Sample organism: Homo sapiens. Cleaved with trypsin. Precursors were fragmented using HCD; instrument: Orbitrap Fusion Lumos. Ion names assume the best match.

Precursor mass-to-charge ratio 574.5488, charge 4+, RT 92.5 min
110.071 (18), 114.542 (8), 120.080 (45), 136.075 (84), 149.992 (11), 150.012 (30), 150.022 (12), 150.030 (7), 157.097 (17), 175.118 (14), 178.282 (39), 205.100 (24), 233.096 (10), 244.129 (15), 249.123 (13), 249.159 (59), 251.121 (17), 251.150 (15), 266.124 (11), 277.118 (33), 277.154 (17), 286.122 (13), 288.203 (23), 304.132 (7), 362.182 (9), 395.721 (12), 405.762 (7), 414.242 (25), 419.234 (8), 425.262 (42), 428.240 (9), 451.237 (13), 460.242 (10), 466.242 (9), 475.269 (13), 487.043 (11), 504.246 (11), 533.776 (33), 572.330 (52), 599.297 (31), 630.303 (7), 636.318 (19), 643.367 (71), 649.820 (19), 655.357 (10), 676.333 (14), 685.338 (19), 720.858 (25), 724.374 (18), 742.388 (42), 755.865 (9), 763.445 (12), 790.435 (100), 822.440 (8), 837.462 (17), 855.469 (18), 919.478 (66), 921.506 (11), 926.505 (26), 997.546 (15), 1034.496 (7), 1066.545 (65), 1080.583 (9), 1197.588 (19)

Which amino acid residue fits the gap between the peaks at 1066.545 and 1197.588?
The observed gap, 131.043, agrees with the residue mass of methionine (M), 131.040.

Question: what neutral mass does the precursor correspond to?
2294.166 Da, where the mass equals 4 times (m/z − 1.00728).

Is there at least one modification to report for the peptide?
Modifications to report: none.

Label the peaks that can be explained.
175.118 y1 +R
288.203 y2 +L
425.262 y3 +H
572.330 y4 +F
643.367 y5 +A
790.435 y6 +F
395.721 y6++
919.478 y7 +E
460.242 y7++
1066.545 y8 +F
533.776 y8++
1197.588 y9 +M
599.297 y9++
649.820 y10++ +T
685.338 y11++ +A
720.858 y12++ +A
277.154 b2 +YL
655.357 b5 +IHQ
742.388 b6 +S
855.469 b7 +L
428.240 b7++
926.505 b8 +A
997.546 b9 +A
451.237 y7-H2O++
676.333 y11-H2O++
724.374 b6-H2O
837.462 b7-H2O
419.234 b7-H2O++
1080.583 b10-H2O
249.159 a2
205.100 int(TM-CO)
233.096 int(TM)
244.129 int(AAT)
249.123 int(FE-CO)
251.150 int(IH)
266.124 int(HQ)
277.118 int(FE)
286.122 int(ATM-H2O)
304.132 int(ATM)
466.242 int(IHQS)
110.071 imm. H
120.080 imm. F
136.075 imm. Y

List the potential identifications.
YLIHQSLAATMFEFAFHLR - 0.99

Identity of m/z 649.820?
The peak at m/z 649.820 is assigned to y10++, which represents the last 10 residues (TMFEFAFHLR), charge 2+.

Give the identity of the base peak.
m/z 790.435 is assigned as y6, that is, the last 6 residues (FAFHLR), charge 1+.

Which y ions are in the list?
y1, y2, y3, y4, y5, y6, y7, y8, y9, y10, y11 and y12.

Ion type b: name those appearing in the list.
b2, b5, b6, b7, b8 and b9.